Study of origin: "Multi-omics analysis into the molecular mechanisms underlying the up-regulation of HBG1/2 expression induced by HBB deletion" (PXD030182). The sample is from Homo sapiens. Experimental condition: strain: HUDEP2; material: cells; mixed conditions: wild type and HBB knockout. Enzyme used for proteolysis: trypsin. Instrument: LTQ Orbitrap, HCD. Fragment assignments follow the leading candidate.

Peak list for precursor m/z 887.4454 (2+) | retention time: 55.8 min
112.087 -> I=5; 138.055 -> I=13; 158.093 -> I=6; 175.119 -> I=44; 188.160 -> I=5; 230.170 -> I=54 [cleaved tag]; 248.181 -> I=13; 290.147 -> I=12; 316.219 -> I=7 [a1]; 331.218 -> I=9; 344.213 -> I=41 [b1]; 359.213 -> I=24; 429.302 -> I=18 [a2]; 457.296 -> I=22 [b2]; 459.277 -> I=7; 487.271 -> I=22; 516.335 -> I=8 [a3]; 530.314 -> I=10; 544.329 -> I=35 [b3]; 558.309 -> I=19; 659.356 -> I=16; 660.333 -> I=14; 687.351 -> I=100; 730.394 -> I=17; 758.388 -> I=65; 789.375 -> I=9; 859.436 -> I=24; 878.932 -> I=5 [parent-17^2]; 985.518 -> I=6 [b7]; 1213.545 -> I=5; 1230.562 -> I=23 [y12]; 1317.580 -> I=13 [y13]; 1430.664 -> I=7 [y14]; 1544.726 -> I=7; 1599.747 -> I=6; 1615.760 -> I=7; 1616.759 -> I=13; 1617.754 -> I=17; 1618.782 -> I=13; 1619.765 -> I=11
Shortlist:
1. (tmt)-NLSPSQEEAGLEDGV [possible, 50%]